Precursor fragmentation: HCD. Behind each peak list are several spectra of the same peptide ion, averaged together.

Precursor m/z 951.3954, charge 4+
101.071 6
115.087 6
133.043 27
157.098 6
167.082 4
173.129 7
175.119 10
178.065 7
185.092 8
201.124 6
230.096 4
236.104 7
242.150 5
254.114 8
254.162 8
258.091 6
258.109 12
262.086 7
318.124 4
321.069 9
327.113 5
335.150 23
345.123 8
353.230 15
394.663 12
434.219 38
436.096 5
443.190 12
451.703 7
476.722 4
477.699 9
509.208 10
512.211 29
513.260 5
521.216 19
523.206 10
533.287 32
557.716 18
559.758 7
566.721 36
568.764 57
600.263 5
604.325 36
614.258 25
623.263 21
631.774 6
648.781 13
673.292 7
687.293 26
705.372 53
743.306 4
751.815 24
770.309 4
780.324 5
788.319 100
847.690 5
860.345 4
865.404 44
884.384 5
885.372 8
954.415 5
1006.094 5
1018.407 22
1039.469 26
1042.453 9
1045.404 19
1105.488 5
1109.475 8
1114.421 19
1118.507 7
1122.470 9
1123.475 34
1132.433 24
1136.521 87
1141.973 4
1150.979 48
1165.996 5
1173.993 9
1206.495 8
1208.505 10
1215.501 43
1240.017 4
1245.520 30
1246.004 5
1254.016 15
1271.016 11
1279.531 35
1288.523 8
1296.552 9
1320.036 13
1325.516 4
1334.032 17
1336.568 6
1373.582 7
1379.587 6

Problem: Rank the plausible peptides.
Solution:
- RPVC[Carbamidomethyl]C[Carbamidomethyl]DPC[Carbamidomethyl]SLQEGC[Carbamidomethyl]C[Carbamidomethyl]RPITC[Carbamidomethyl]C[Carbamidomethyl]PSSC[Carbamidomethyl]TAVVC[Carbamidomethyl]R	99%

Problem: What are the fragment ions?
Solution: y1 at 175.119; y2 at 335.150; y3 at 434.219; y4 at 533.287; y5 at 604.325; y6 at 705.372; y7 at 865.404; y8^2 at 476.722; y9 at 1039.469; y10 at 1136.521; y10^2 at 568.764; y11 at 1296.552; y11^2 at 648.781; y15^2 at 884.384; y17^2 at 1042.453; y18^2 at 1122.470; y19^2 at 1150.979; y20^2 at 1215.501; y21^2 at 1279.531; y23^2 at 1379.587; b2 at 254.162; b3 at 353.230; b4 at 513.260; b5 at 673.292; b6 at 788.319; b6^2 at 394.663; b7 at 885.372; b7^2 at 443.190; b8 at 1045.404; b8^2 at 523.206; b9 at 1132.433; b9^2 at 566.721; b10 at 1245.520; b10^2 at 623.263; b11 at 1373.582; b11^2 at 687.293; b12^2 at 751.815; b13^2 at 780.324; b14^2 at 860.345; b16^2 at 1018.407; b18^2 at 1123.475; b19^2 at 1173.993; b20^2 at 1254.016; b21^2 at 1334.032; y2-NH3 at 318.124; y10-H2O at 1118.507; y10-H2O^2 at 559.758; y19-H2O^2 at 1141.973; y20-H2O^2 at 1206.495; y21-NH3^2 at 1271.016; b6-H2O at 770.309; b9-H2O at 1114.421; b9-H2O^2 at 557.716; b10-H2O^2 at 614.258; b12-NH3^2 at 743.306; b21-NH3^2 at 1325.516; int(PS-CO) at 157.098; int(PS-H2O) at 167.082; int(SL-CO) at 173.129; int(PS) at 185.092; int(SL) at 201.124; int(PC[Carbamidomethyl]-CO) at 230.096; int(LQ) at 242.150; int(PC[Carbamidomethyl]) at 258.091; int(QE) at 258.109; int(TC[Carbamidomethyl]) at 262.086; int(C[Carbamidomethyl]C[Carbamidomethyl]) at 321.069; int(PC[Carbamidomethyl]S-H2O) at 327.113; int(PC[Carbamidomethyl]S) at 345.123; int(C[Carbamidomethyl]C[Carbamidomethyl]D) at 436.096; Imm-Q at 101.071; Imm-C(cam) at 133.043

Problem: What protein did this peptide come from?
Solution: Keratin-associated protein 2-1 (KRTAP2-1, Q9BYU5), residues 60 to 90; number of other genes with the same peptide: 3.

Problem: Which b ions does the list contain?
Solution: b2, b3, b4, b5, b6, b7, b8, b9, b10, b11, b12, b13, b14, b16, b18, b19, b20 and b21.

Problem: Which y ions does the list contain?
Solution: y1, y2, y3, y4, y5, y6, y7, y8, y9, y10, y11, y15, y17, y18, y19, y20, y21 and y23.